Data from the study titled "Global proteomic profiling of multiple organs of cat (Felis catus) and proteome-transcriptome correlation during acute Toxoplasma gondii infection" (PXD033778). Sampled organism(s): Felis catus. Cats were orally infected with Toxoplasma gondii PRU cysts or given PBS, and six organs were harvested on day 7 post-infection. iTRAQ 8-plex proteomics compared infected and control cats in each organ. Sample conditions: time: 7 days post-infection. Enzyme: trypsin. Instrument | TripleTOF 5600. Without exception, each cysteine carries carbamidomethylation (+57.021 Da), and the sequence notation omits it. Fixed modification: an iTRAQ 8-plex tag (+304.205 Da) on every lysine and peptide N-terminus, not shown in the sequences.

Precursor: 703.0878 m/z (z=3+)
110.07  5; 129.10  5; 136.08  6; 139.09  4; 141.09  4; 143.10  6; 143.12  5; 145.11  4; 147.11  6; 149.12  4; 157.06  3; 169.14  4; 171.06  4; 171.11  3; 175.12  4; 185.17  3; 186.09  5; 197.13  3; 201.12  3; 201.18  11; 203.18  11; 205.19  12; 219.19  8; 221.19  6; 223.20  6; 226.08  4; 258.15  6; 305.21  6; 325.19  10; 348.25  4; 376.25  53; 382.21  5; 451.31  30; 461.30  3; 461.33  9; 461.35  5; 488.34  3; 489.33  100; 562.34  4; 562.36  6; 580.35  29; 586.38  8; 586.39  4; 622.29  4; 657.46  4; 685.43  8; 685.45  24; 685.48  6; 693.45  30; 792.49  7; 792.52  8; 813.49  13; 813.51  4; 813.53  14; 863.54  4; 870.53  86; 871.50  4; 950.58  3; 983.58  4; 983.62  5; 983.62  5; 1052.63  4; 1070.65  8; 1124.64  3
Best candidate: ALPVQGLSSSAVLEK
Probability correct: 99%
Mods: only the fixed ones
Elemental formula: C80[13C]14H163N23[15N]2O28
Precursor mass error: -4.5 ppm
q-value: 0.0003
Organism: Felis catus
Precursor neutral mass: 2106.242 Da
Annotated peaks: 451.31 (y1) | 580.35 (y2) | 693.45 (y3) | 792.52 (y4) | 863.54 (y5) | 950.58 (y6) | 1124.64 (y8) | 376.25 (b1) | 489.33 (b2) | 586.39 (b3) | 685.45 (b4) | 813.51 (b5) | 870.53 (b6) | 983.62 (b7) | 1070.65 (b8) | 562.36 (y2-H2O) | 1052.63 (b8-H2O) | 348.25 (a1) | 461.35 (a2) | 143.12 (internal GL-CO) | 171.11 (internal GL) | 186.09 (internal QG) | 197.13 (internal PV) | 201.12 (internal LS) | 258.15 (internal GLS) | 325.19 (internal PVQ)